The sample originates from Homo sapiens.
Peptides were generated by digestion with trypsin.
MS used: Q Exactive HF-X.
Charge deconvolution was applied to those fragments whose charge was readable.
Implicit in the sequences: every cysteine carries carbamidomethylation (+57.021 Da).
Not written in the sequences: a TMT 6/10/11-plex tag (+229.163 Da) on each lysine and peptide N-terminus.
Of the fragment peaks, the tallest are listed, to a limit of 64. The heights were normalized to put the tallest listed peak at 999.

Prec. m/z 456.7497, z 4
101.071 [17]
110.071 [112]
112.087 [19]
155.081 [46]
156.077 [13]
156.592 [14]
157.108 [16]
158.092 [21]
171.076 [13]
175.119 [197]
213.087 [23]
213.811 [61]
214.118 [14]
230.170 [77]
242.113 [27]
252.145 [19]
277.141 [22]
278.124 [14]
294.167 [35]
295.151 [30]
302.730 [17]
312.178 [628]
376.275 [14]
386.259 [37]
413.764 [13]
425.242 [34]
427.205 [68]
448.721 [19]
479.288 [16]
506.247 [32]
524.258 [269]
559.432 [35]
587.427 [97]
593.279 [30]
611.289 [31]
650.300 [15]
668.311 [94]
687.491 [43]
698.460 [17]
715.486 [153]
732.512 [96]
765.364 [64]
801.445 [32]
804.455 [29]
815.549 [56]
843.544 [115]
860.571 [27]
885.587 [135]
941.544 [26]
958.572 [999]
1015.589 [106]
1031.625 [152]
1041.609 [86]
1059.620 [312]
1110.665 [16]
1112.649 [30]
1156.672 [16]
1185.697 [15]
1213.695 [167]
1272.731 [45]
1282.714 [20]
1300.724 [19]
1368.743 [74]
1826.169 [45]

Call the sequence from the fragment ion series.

Precursor (4+) at m/z 456.7497: neutral mass 1822.970 Da.

The y ladder begins at 19.018 (water plus a proton) and is read from the C-terminus:
y1 175.119: +156.101 = R
y2 312.178: +137.059 = H
y3 427.205: +115.027 = D
y4 524.258: +97.053 = P
y5 611.289: +87.031 = S
y6 668.311: +57.022 = G
y7 765.364: +97.053 = P
From the final y ion to the full peptide (MH+): 1058.61 = a stretch that the mass alone does not identify

From the N-terminus, the b series, with one proton (1.007) as its origin:
b1 587.427: +586.420 = K(+229.16) with the terminal +229.16
b2 715.486: +128.059 = Q
b3 843.544: +128.058 = Q
b4 958.572: +115.028 = D
b5 1059.620: +101.048 = T
b6 1156.672: +97.052 = P
b7 1213.695: +57.023 = G
b8 1300.724: +87.029 = S

The peptide comes out as KQQDTPGSPDHR, calculated mass 1822.969 Da.

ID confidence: secure, 99%
Fragment ions:
b4	958.572
y2	312.178
b5	1059.620
y4	524.258
y1	175.119
b7	1213.695
b2	715.486
a5	1031.625
b3	843.544
imm. H	110.071
b1	587.427
y6	668.311
b5-H2O	1041.609
intact tag	230.170
y3	427.205
y7	765.364
a3	815.549
int PG	155.081
a8	1272.731
a2	687.491
a1	559.432
y2-H2O	294.167
y4-H2O	506.247
y5	611.289
y2-NH3	295.151
y5-H2O	593.279
int PGS	242.113
b4-NH3	941.544
int PD	213.087
y1-NH3	158.092
b8-H2O	1282.714
b8	1300.724
imm. R-NH3	112.087
b2-NH3	698.460
imm. Q	101.071
y1-H2O	157.108
b6	1156.672
y6-H2O	650.300
a7	1185.697
y2²⁺	156.592
b3-NH3²⁺	413.764